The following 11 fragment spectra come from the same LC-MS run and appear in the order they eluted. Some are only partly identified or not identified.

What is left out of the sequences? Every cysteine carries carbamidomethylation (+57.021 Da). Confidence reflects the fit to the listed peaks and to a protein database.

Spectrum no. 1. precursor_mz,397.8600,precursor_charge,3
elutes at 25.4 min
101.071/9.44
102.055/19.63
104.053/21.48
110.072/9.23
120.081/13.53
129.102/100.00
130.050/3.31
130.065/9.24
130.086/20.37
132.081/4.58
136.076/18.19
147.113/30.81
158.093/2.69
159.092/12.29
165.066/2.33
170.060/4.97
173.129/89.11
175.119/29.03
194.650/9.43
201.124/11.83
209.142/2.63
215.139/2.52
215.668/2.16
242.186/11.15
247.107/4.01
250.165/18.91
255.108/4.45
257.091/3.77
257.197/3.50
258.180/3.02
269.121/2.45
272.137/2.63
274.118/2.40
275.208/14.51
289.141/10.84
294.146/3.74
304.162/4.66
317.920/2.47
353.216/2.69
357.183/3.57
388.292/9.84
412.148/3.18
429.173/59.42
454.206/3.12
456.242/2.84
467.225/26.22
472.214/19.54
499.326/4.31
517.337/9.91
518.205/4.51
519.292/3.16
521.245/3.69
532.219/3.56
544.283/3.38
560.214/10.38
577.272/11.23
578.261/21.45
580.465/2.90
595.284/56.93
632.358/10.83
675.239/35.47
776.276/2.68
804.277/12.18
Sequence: [Acetyl]-DRDMDELKK, probability 40%; else another sequence or form, probability 60%
Marked peaks: 147.113 [y1], 275.208 [y2], 388.292 [y3], 194.650 [y3^2+], 517.337 [y4], 632.358 [y5], 429.173 [b3], 560.214 [b4], 675.239 [b5], 804.277 [b6], 129.102 [y1-H2O], 130.086 [y1-NH3], 257.197 [y2-H2O], 258.180 [y2-NH3], 499.326 [y4-H2O], 250.165 [y4-H2O^2+], 412.148 [b3-NH3], 130.050 [a1], 532.219 [a4], 518.205 [internal RDMD], 102.055 [imm(E)], 104.053 [imm(M)]

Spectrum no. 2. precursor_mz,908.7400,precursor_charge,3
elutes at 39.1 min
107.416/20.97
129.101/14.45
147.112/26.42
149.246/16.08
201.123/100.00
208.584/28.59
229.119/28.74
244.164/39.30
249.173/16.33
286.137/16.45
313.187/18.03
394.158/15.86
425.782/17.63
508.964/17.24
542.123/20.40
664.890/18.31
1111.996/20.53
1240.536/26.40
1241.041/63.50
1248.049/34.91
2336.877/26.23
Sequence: DLGSEGGCLRETSEEAEDRPYQ[Deamidated]PK, probability 40%; else DLGSEGGCLRETSEEAEDRPYQPK picked at isotope +1, probability 20%; else another sequence or form, probability 40%
Marked peaks for the first candidate: 147.112 [y1], 244.164 [y2], 1111.996 [y19^2+], 229.119 [b2], 286.137 [b3], 129.101 [y1-H2O], 201.123 [a2]

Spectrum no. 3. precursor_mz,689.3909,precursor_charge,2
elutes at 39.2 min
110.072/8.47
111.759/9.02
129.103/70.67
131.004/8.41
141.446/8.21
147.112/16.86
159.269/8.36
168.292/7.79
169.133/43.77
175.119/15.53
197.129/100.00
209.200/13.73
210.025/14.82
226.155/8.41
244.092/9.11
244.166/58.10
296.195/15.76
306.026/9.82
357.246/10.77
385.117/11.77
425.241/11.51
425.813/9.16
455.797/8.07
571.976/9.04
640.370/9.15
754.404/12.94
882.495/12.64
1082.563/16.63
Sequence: [Delta:H(2)C(2)]-VAVEAKNPADLPK, probability 90%
Marked peaks: 147.112 [y1], 244.166 [y2], 357.246 [y3], 640.370 [y6], 754.404 [y7], 882.495 [y8], 1082.563 [y10], 197.129 [b2], 296.195 [b3], 425.241 [b4], 129.103 [y1-H2O], 226.155 [y2-H2O], 169.133 [a2]

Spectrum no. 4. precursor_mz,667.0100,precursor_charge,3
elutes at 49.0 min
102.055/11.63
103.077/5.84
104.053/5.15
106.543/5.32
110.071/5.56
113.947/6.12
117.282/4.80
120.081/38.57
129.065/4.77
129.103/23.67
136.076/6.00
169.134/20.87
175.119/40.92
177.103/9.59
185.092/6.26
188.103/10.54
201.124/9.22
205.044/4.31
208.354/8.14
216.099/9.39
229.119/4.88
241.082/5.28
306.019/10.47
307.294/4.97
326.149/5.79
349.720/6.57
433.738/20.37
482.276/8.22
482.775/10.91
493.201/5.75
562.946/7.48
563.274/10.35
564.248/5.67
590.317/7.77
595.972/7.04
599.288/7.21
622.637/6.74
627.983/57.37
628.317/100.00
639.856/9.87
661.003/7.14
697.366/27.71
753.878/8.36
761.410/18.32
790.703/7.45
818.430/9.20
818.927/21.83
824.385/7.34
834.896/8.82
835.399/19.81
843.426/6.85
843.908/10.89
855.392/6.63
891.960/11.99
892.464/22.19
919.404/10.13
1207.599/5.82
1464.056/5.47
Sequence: NTFN[Deamidated]KDVVVDLVCYRR, probability 95%
Marked peaks: 175.119 [y1], 433.738 [y6^2+], 590.317 [y9^2+], 639.856 [y10^2+], 697.366 [y11^2+], 761.410 [y12^2+], 818.927 [y13^2+], 892.464 [y14^2+], 216.099 [b2], 834.896 [b14^2+], 188.103 [a2], 661.003 [precursor-H2O^3+], 120.081 [imm(F)], 136.076 [imm(Y)]

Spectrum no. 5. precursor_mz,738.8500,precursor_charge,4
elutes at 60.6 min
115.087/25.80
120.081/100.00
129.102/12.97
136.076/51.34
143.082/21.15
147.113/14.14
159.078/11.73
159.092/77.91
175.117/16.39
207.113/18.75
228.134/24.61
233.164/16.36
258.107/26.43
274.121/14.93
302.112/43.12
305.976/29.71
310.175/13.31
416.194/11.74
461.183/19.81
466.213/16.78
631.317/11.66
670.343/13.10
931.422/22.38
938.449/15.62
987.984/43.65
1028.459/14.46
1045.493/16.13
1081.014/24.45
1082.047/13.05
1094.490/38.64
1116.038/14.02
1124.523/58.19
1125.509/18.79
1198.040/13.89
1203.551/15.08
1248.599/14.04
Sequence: AADWLFSADVSRPPGSTVYTCMLNHR picked at isotope +1, probability 90%
Marked peaks: 175.117 [y1], 670.343 [y5], 931.422 [y7], 466.213 [y7^2+], 1094.490 [y8], 938.449 [y16^2+], 987.984 [y17^2+], 1045.493 [y18^2+], 1081.014 [y19^2+], 1124.523 [y20^2+], 143.082 [b2], 258.107 [b3], 1198.040 [b22-H2O^2+], 115.087 [a2], 228.134 [internal LN], 302.112 [internal DW], 120.081 [imm(F)], 136.076 [imm(Y)], 159.092 [imm(W)]

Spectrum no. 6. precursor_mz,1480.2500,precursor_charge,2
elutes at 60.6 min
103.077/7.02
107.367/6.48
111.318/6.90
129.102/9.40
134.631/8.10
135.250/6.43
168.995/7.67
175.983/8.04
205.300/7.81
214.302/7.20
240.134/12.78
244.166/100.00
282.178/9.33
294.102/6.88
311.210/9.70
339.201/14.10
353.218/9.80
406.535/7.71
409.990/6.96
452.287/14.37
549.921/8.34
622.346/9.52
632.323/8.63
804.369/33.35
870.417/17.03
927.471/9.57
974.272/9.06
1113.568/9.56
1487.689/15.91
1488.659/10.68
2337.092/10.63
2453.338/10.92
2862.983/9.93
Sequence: LPAAVSTLQEM[Oxidation]APGTTFNPVIGDSSVDPK picked at isotope +1, probability 45%; else LPAAVSTLQEMAP[Oxidation]GTTFNPVIGDSSVDPK picked at isotope +1, probability 40%; else another sequence or form, probability 15%
Marked peaks for the first candidate: 244.166 [y2], 632.323 [y6], 804.369 [y8], 1113.568 [y11], 282.178 [b3], 353.218 [b4], 452.287 [b5], 129.102 [y1-H2O], 622.346 [b7-H2O], 240.134 [internal PAA], 339.201 [internal PAAV]

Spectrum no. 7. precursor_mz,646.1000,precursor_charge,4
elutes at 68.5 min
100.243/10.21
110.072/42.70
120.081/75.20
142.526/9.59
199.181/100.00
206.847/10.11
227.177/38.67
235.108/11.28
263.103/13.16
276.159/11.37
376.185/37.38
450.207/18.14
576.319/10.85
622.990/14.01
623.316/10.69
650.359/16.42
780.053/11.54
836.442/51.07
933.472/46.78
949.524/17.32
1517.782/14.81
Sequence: LIIDFIPNHTSDKHIWFQLSR picked at isotope +1, probability 90%
Marked peaks: 650.359 [y5], 836.442 [y6], 949.524 [y7], 1517.782 [y12], 933.472 [y15^2+], 227.177 [b2], 199.181 [a2], 235.108 [internal DF-CO], 263.103 [internal DF], 376.185 [internal IDF], 450.207 [internal PNHT], 110.072 [imm(H)], 120.081 [imm(F)]

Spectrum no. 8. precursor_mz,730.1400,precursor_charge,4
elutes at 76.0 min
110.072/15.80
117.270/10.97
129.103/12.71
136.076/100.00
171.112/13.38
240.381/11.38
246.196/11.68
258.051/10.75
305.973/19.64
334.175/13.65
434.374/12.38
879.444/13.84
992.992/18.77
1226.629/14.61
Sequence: IGYLGAMLLLDERQDVHLLMTNCIK picked at isotope +1, probability 60%; else another sequence or form, probability 40%
Marked peaks: 879.444 [y7], 992.992 [y16^2+], 171.112 [b2], 334.175 [b3], 129.103 [y1-H2O], 1226.629 [y21-H2O^2+], 110.072 [imm(H)], 136.076 [imm(Y)]

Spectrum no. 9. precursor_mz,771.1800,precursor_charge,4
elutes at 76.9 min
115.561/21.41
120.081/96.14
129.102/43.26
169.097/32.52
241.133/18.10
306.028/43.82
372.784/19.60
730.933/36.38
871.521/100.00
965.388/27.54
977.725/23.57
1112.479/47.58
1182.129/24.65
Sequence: KGSQECFQFILPALPHAIDLLRDAIVK picked at isotope +2, probability 60%; else another sequence or form, probability 40%
Marked peaks: 730.933 [y13^2+], 871.521 [y16^2+], 1112.479 [b9], 129.102 [y1-H2O], 169.097 [b2-NH3], 120.081 [imm(F)]

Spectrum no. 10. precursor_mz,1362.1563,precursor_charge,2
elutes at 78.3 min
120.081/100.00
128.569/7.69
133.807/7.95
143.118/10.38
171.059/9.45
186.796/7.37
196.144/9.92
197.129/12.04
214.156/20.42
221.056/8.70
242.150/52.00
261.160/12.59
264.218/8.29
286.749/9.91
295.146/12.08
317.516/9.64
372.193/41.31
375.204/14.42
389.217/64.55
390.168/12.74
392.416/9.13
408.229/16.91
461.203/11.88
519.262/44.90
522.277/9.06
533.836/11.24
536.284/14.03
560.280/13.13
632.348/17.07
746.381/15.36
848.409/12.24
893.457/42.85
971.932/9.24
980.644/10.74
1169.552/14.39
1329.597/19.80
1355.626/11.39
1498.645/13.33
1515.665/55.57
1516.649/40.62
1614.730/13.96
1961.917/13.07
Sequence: QLFFLNFAQVWCGTYRPEYAVN, probability 90%
Marked peaks: 1169.552 [y10], 1329.597 [y11], 1515.665 [y12], 1614.730 [y13], 242.150 [b2], 389.217 [b3], 536.284 [b4], 1498.645 [y12-NH3], 372.193 [b3-NH3], 519.262 [b4-NH3], 632.348 [b5-NH3], 746.381 [b6-NH3], 893.457 [b7-NH3], 214.156 [a2], 261.160 [internal LF], 295.146 [internal FF], 375.204 [internal FLN], 390.168 [internal PEY], 408.229 [internal LFF], 461.203 [internal PEYA], 120.081 [imm(F)]

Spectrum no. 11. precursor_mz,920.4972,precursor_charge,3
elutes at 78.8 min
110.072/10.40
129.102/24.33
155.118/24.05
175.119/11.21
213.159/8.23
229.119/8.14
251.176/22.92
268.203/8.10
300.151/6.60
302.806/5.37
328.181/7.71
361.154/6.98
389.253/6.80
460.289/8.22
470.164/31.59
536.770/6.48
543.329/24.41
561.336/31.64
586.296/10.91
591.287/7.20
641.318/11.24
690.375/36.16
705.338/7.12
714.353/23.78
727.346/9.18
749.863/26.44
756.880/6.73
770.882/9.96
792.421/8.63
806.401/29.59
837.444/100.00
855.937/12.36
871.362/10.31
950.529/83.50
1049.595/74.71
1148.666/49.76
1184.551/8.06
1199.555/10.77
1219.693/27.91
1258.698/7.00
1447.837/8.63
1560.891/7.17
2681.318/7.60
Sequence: [Delta:H(2)C(2)]-IKEDEDDKTVLDLAVVLFETATLR, probability 85%; else another sequence or form, probability 15%
Marked peaks: 175.119 [y1], 389.253 [y3], 460.289 [y4], 561.336 [y5], 690.375 [y6], 837.444 [y7], 950.529 [y8], 1049.595 [y9], 1148.666 [y10], 1219.693 [y11], 1447.837 [y13], 1560.891 [y14], 268.203 [b2], 641.318 [b5], 871.362 [b7], 1199.555 [b10], 714.353 [b12^2+], 770.882 [b13^2+], 806.401 [b14^2+], 855.937 [b15^2+], 543.329 [y5-H2O], 251.176 [b2-NH3], 591.287 [b10-H2O^2+], 705.338 [b12-H2O^2+], 213.159 [internal VL], 229.119 [internal LD]

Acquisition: The sample was obtained from Homo sapiens. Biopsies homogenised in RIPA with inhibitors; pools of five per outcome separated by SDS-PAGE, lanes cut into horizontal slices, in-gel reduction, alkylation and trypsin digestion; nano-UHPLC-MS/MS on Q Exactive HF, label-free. Sample conditions: run type: fraction series; material: kidney cortex biopsy, pooled; fraction: gel slice 08. Protease: trypsin. Data were collected on Q Exactive HF.